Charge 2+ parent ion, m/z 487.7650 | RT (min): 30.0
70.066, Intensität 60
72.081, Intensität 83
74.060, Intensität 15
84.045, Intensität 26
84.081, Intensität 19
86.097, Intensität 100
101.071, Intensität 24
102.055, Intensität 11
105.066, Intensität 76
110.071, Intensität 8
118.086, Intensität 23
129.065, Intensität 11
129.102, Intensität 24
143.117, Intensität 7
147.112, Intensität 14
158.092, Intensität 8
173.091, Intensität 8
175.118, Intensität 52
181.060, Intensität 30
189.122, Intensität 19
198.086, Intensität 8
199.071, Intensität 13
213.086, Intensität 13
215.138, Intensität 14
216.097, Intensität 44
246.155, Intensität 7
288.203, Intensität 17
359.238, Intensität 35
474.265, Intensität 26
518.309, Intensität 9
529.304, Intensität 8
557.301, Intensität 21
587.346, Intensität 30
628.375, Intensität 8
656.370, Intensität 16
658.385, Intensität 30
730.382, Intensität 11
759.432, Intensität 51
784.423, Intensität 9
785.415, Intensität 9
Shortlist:
* SQTALDLAR [0.99]
Formula: C40H71N13O15; Calculated mass: 973.5193 Da; Mass error: -3.9 ppm; Matched intensity: 48%; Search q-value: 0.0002; Protein match: Adenosylcobinamide kinase (cobU, A0A0K2GBB1); Position in protein: 21-29; Precursor neutral mass: 973.515 Da
Fragment matches:
immonium T 74.060
immonium Q-NH3 84.045
immonium L/I 86.097
immonium Q 101.071
y(1)-NH3 158.092
int. TA 173.091
y(1) 175.118
b(2)-H2O 198.086
b(2)-NH3 199.071
b(2) 216.097
y(2) 246.155
y(3) 359.238
y(4) 474.265
y(5) 587.346
y(6) 658.385
y(7) 759.432

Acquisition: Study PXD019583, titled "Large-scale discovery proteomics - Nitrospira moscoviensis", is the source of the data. This sample is of Nitrospira moscoviensis origin. Recorded for this sample: run type: fraction series; strain: M-1; genome: NZ_CP011801.1; material: cells; medium: NOB mineral salts medium with nitrite; setting: membrane bioreactor, steady state; extract: soluble protein fraction, high pH reversed-phase fractionated; fraction: high pH fraction 2. Proteins were digested with trypsin. Measured on Q Exactive.